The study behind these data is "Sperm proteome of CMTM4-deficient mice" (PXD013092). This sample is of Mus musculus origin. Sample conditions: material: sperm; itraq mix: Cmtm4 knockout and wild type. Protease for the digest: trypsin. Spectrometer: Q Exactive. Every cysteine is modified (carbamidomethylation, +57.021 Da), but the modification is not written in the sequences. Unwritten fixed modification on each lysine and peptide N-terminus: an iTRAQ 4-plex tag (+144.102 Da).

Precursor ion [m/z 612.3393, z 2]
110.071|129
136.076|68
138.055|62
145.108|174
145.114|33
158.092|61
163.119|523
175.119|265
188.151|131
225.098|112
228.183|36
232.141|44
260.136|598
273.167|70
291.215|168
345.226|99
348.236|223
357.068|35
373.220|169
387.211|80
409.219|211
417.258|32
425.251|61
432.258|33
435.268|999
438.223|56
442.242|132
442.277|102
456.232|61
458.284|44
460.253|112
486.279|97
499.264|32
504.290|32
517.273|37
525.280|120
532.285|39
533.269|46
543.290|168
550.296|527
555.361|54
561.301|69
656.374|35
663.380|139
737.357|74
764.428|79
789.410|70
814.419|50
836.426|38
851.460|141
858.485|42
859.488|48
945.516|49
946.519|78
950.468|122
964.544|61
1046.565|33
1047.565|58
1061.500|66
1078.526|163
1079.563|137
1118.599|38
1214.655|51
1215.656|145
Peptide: DISTLN[Deamidated]SGK [0.99]
PTMs: deamidation on N6
Formula: C46[13C]6H90N12[15N]2O19
Monoisotopic mass: 1222.6649 Da
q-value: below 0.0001
Protein: Dolichyl-diphosphooligosaccharide--protein glycosyltransferase subunit 1 (Rpn1, Q91YQ5)
Location: 509-517
Organism: Mus musculus
Precursor neutral mass: 1222.664 Da
Residues whose order the peaks leave open: none
Assignments: 145.108 whole tag | 232.141 a1 | 260.136 b1 | 291.215 y1 | 345.226 a2 | 348.236 y2 | 373.220 b2 | 417.258 y3-H2O | 432.258 a3 | 435.268 y3 | 442.242 b3-H2O | 460.253 b3 | 532.285 y4-H2O | 533.269 y4-NH3 | 543.290 b4-H2O | 550.296 y4 | 561.301 b4 | 656.374 b5-H2O | 663.380 y5 | 764.428 y6 | 789.410 b6 | 851.460 y7 | 964.544 y8